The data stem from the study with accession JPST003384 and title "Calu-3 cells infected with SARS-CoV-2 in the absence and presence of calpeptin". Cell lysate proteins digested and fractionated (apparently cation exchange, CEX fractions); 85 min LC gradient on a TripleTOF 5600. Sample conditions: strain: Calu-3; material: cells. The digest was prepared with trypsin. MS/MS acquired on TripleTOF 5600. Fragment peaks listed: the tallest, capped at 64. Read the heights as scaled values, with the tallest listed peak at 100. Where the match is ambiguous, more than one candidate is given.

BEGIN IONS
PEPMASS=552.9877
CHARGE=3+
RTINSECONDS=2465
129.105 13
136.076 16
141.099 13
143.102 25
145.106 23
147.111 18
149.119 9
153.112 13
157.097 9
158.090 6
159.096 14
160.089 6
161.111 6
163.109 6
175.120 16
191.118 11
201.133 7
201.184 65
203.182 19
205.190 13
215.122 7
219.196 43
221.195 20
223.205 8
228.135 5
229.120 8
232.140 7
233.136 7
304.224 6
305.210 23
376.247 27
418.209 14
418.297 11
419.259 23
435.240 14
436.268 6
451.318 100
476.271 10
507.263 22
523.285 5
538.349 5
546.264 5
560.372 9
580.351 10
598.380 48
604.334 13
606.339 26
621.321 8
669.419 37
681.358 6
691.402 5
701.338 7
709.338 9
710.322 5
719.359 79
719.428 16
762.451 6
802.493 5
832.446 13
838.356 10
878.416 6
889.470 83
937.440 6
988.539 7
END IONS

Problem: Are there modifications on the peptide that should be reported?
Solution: Yes. Modification(s): an iTRAQ 8-plex tag on the N-terminus and an iTRAQ 8-plex tag on K10.

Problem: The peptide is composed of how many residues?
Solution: 10 residues.

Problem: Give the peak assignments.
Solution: 451.318 (y1) | 598.380 (y2) | 669.419 (y3) | 419.259 (b1) | 476.271 (b2) | 604.334 (b3) | 719.359 (b4) | 832.446 (b5) | 889.470 (b6) | 988.539 (b7) | 701.338 (b4-H2O) | 228.135 (internal GVA) | 305.210 (cleaved tag)

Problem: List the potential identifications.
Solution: [+304.2054]-NGQDLGVAFK[+304.2054] (confidence 99%)

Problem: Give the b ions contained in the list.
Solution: b1, b2, b3, b4, b5, b6 and b7.

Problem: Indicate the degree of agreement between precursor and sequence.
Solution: The expected m/z is 552.9892, making the error -2.6 ppm.

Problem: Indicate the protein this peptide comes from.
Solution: Heterogeneous nuclear ribonucleoprotein U (HNRNPU, Q00839), residues 424 to 433.